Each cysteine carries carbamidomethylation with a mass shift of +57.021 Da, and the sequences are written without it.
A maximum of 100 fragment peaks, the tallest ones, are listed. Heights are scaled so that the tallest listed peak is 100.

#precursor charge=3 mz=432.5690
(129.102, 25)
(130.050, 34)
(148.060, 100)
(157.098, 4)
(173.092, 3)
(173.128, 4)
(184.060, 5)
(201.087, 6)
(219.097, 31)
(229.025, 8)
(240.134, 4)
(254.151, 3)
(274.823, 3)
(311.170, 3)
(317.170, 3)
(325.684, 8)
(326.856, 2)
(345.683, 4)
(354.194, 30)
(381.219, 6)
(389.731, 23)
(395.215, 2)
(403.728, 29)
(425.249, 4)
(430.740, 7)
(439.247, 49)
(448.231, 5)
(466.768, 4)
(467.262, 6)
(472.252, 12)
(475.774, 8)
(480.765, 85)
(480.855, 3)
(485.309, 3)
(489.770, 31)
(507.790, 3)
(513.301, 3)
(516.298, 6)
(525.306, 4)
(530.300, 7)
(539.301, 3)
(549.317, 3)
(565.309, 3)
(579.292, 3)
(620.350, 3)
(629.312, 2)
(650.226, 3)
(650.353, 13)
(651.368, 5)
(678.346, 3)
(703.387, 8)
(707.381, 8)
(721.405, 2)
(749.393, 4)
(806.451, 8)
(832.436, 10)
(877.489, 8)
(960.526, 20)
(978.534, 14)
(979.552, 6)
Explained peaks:
129.102  int GV-CO
130.050  y1-H2O
148.060  y1
157.098  int GV
173.092  int AT
201.087  y2-H2O
219.097  y2
240.134  b2-H2O
317.170  b6-NH3^2+
325.684  b6^2+
345.683  b7-NH3^2+
354.194  b7^2+
395.215  b8-NH3^2+
403.728  b8^2+
439.247  b9^2+
480.765  b10-H2O^2+
485.309  a5
489.770  b10^2+
513.301  b5
530.300  b11-H2O^2+
539.301  b11^2+
707.381  b7
806.451  b8
877.489  b9
960.526  b10-H2O
978.534  b10
Best match: KEGVVHGVATVAE, probability 99%
PTMs: none | Formula: C56H94N16O19 | Intensity explained: 74% | Bond coverage: 8 of 12 | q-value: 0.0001 | Species: Homo sapiens | Measured neutral mass: 1294.685 Da

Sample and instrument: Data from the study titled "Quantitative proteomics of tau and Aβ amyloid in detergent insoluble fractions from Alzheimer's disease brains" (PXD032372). Species: Homo sapiens. Digest: Lys-N. The mass spectrometer used was Orbitrap Eclipse, with HCD as the fragmentation method.